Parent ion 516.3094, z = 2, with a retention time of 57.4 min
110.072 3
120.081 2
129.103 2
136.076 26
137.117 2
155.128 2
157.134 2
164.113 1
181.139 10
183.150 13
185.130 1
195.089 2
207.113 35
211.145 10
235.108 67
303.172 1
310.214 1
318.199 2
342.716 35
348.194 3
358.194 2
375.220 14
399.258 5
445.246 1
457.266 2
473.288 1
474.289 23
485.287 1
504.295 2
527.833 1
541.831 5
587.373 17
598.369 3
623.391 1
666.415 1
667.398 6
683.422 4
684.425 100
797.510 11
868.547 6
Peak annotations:
110.07	imm(H)
136.08	imm(Y)
157.13	int(AL-CO)
164.11	y1-NH3
181.14	y1
183.15	int(LP-CO)
185.13	int(AL)
195.09	int(GH)
207.11	a2
211.15	int(LP)
235.11	b2
310.21	int(PLV)
318.20	y2
342.72	y6²⁺
348.19	b3
358.19	y3-NH3
375.22	y3
399.26	y7²⁺
445.25	b4
457.27	y4-NH3
474.29	y4
504.30	int(PLVGH)
587.37	y5
667.40	y6-NH3
684.43	y6
797.51	y7
868.55	y8
Possible sequences: {"YALPLVGHR(+6)": "almost certain"}
Formula: C42[13C]6H76N14O11
Theoretical neutral mass: 1030.6019 Da
Mass error: +2.2 ppm
Explained intensity: 93%
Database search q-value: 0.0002
Protein: Protein disulfide-isomerase A4 (PDIA4, P13667)
Position in protein: 392-400
Organism: Homo sapiens
Order not shown by the fragments: none

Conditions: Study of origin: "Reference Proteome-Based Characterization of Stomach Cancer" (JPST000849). The sample comes from Homo sapiens. Protease for the digest: trypsin. Recorded with HCD fragmentation (instrument: Q Exactive).